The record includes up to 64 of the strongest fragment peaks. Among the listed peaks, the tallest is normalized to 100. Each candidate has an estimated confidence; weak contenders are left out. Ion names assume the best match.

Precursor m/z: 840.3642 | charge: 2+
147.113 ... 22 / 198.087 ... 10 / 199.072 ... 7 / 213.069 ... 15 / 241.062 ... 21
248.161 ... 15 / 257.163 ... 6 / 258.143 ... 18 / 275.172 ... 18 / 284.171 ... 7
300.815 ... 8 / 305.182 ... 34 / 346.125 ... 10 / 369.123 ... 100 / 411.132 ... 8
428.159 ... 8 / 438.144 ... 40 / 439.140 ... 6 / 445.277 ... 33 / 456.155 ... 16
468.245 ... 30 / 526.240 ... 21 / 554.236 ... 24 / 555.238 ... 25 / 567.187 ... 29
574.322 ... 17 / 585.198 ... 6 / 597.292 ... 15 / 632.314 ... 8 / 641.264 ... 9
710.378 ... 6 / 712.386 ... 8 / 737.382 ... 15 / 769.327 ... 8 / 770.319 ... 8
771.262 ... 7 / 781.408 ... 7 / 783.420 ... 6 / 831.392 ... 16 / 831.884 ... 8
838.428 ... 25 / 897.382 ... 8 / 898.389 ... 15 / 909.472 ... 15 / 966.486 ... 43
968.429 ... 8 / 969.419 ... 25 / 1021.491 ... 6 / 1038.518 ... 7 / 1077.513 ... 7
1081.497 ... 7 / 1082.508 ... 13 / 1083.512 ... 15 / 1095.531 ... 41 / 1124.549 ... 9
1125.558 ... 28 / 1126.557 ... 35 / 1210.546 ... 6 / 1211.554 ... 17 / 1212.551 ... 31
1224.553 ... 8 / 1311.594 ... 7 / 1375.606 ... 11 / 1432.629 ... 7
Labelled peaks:
- 147.113: y1
- 275.172: y2
- 445.277: y4
- 574.322: y5
- 737.382: y6
- 838.428: y7
- 909.472: y8
- 966.486: y9
- 1095.531: y10
- 1311.594: y12
- 241.062: b2
- 369.123: b3
- 456.155: b4
- 585.198: b5
- 771.262: b7
- 257.163: y2-18
- 258.143: y2-17
- 1077.513: y10-18
- 438.144: b4-18
- 567.187: b5-18
- 213.069: a2
- 428.159: a4
- 346.125: internal-SEE
Call: C(+39.99)PQSEEGATYEGIQK
Est. probability: 0.75
Competing matches: something unlisted (confidence 0.25)
Neutral mass: 1678.714 Da

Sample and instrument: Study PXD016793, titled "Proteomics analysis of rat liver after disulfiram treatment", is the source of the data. The sample was sourced from Rattus norvegicus. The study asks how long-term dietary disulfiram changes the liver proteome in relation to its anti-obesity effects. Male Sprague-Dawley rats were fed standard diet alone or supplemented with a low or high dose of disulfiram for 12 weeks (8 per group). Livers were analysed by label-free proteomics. The sample: strain: Sprague-Dawley; material: liver; treatment: none (standard diet alone); dose: 0 mg/kg body weight; medium: standard diet; time: 12 weeks. The digestion used trypsin. Fragmentation was carried out by HCD, with Q Exactive as the instrument.